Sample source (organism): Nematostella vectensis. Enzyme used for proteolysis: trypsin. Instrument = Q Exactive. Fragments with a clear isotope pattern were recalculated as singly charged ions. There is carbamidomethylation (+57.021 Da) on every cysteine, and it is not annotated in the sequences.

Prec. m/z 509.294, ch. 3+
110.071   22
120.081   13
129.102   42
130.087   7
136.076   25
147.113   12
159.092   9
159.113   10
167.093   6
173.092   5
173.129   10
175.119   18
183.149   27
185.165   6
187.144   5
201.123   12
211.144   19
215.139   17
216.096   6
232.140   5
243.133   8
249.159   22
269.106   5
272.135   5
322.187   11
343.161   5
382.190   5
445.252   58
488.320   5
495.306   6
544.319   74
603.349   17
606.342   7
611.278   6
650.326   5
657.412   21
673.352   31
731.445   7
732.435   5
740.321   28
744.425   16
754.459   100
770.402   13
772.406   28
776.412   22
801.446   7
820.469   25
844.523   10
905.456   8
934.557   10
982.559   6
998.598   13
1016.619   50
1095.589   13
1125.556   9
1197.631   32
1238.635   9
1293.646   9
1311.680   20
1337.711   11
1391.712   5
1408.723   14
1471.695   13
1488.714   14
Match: VTTKNEVPLVGVNR
Estimated confidence: 0.99
Theoretical neutral mass: 1524.8624 Da; Explained intensity: 25%; Backbone bonds with an ion: 7 of 13; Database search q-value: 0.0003; Organism: Nematostella vectensis
Fragment assignments:
110.071   22 (n/a)
120.081   13 (n/a)
129.102   42 (n/a)
130.087   7 (n/a)
136.076   25 (n/a)
147.113   12 (n/a)
159.092   9 (n/a)
159.113   10 (n/a)
167.093   6 (n/a)
173.092   5 (n/a)
173.129   10 (a2)
175.119   18 (y1)
183.149   27 (n/a)
185.165   6 (n/a)
187.144   5 (n/a)
201.123   12 (b2)
211.144   19 (n/a)
215.139   17 (n/a)
216.096   6 (n/a)
232.140   5 (n/a)
243.133   8 (n/a)
249.159   22 (n/a)
269.106   5 (n/a)
272.135   5 (y2-17)
322.187   11 (n/a)
343.161   5 (internal NEV)
382.190   5 (n/a)
445.252   58 (y4)
488.320   5 (n/a)
495.306   6 (n/a)
544.319   74 (n/a)
603.349   17 (n/a)
606.342   7 (n/a)
611.278   6 (n/a)
650.326   5 (n/a)
657.412   21 (y6)
673.352   31 (b6)
731.445   7 (n/a)
732.435   5 (n/a)
740.321   28 (n/a)
744.425   16 (n/a)
754.459   100 (y7)
770.402   13 (n/a)
772.406   28 (n/a)
776.412   22 (n/a)
801.446   7 (n/a)
820.469   25 (n/a)
844.523   10 (n/a)
905.456   8 (n/a)
934.557   10 (n/a)
982.559   6 (b9)
998.598   13 (n/a)
1016.619   50 (n/a)
1095.589   13 (n/a)
1125.556   9 (n/a)
1197.631   32 (n/a)
1238.635   9 (n/a)
1293.646   9 (n/a)
1311.680   20 (n/a)
1337.711   11 (n/a)
1391.712   5 (n/a)
1408.723   14 (n/a)
1471.695   13 (n/a)
1488.714   14 (n/a)